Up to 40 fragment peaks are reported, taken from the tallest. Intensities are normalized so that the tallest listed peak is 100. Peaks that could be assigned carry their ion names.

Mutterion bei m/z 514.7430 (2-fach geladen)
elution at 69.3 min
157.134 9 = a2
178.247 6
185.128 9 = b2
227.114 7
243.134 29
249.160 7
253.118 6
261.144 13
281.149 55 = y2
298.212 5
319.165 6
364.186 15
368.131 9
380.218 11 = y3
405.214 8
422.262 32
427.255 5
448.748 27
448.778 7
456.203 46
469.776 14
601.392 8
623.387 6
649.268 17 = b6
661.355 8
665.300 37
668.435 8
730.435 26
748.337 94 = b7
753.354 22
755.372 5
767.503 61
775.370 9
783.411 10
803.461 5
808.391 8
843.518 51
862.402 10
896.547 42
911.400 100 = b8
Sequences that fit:
- ALMADM(ox)VYV (70%)
- ALM(ox)ADMVYV (30%)
Protein: U5 small nuclear ribonucleoprotein 200 kDa helicase (SNRNP200, O75643) | Species: Homo sapiens
Probably co-isolated: ALIEKLVEL (2+, m/z 514.32): 261.144 is y2, 298.212 is b3, 427.255 is b4, 601.392 is y5, 668.435 is b6, 730.435 is y6, 767.503 is b7, 843.518 is y7, 896.547 is b8

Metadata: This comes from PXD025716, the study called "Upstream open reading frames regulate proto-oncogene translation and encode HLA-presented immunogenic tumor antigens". Source organism: Homo sapiens. Sample conditions: material: CD34-enriched hematopoietic progenitor cells from mobilized blood; clinical group: benign (no hematological malignancy); extract: HLA class I peptides (W6/32 immunoaffinity); method: nano-LC-MS/MS, Orbitrap Fusion Lumos, CID, positive. Note that the peptides were measured with no protease digestion. These are CID spectra.